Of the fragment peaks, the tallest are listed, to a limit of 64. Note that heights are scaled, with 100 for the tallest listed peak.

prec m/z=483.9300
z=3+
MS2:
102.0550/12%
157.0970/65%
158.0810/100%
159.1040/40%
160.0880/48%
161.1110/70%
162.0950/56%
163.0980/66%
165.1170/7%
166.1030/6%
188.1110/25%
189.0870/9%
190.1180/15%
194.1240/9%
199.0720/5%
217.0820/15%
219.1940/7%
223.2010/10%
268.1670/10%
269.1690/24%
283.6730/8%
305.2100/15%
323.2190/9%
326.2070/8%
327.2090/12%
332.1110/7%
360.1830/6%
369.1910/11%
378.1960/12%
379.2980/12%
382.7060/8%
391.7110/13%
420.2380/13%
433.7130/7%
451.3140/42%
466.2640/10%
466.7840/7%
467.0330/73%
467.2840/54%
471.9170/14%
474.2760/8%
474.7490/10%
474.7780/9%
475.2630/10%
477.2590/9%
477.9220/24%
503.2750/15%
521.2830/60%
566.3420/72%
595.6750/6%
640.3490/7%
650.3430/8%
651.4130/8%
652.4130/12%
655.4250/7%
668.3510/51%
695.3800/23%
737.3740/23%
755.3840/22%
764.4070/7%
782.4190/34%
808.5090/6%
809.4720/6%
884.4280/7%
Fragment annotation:
* 566.34 = y2+
* 521.28 = b2+
* 668.35 = b3+
* 451.31 = y1+
* 782.42 = y4+
* 477.92 = prec-H2O+++
* 695.38 = y3+
* 737.37 = b4-H2O+
* 755.38 = b4+
* 305.21 = cleaved tag
* 503.28 = b2-H2O+
* 391.71 = y4++
* 420.24 = b1+
* 102.06 = imm. E
* 382.71 = y4-H2O++
* 283.67 = y2++
* 650.34 = b3-H2O+
* 884.43 = b5+
* 640.35 = a3+
* 764.41 = y4-H2O+
Match: [iTRAQ8plex]-DTFSEDK[iTRAQ8plex] (secure)
PTMs: an iTRAQ 8-plex tag on the N-terminus and an iTRAQ 8-plex tag on K7
Precursor error: +5.0 ppm
Matched intensity: 33%
Backbone bonds with an ion: 6 of 6
Observed mass: 1448.768 Da
Specificity: one end was not made by the enzyme
Residues the ladder does not order: none

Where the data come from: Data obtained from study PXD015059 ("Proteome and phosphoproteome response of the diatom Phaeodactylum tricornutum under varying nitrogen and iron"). Sample source (organism): Phaeodactylum tricornutum. Sample conditions: material: cells. The proteins were cleaved with trypsin. These spectra were measured on LTQ Orbitrap Velos.